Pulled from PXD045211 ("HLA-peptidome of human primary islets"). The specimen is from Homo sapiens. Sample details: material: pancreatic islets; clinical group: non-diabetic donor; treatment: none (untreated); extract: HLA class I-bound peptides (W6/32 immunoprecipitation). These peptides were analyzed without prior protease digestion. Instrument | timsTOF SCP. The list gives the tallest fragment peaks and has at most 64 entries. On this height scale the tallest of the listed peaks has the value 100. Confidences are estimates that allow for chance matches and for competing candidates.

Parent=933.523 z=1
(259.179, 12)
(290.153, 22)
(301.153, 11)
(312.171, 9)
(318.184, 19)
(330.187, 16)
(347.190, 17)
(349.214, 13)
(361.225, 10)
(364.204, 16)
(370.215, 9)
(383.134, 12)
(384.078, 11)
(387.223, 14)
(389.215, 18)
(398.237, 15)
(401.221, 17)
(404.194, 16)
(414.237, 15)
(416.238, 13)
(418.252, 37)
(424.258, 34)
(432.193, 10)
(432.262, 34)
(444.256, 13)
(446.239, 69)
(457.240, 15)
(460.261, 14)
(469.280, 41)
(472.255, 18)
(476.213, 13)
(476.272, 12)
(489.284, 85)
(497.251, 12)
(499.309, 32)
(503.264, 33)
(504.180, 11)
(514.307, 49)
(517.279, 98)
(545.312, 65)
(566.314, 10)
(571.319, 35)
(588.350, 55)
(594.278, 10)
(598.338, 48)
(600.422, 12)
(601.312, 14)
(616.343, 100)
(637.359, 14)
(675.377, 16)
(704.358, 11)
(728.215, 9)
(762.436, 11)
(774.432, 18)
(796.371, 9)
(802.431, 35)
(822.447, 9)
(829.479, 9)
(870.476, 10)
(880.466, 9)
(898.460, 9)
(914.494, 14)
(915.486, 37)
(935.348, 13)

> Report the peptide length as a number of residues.
Length: 9 residues.

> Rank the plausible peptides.
GLFAAGVWL
Chance of being right: 99%
Other possibilities: n/a

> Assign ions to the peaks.
545.31 y5
318.18 b3
389.22 b4
460.26 b5
517.28 b6
616.34 b7
802.43 b8
598.34 b7-H2O
361.23 a4
432.26 a5
489.28 a6
588.35 a7
774.43 a8
290.15 internal FAA

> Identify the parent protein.
Mitochondrial import receptor subunit TOM6 homolog (TOMM6, Q96B49), residues 50 to 58.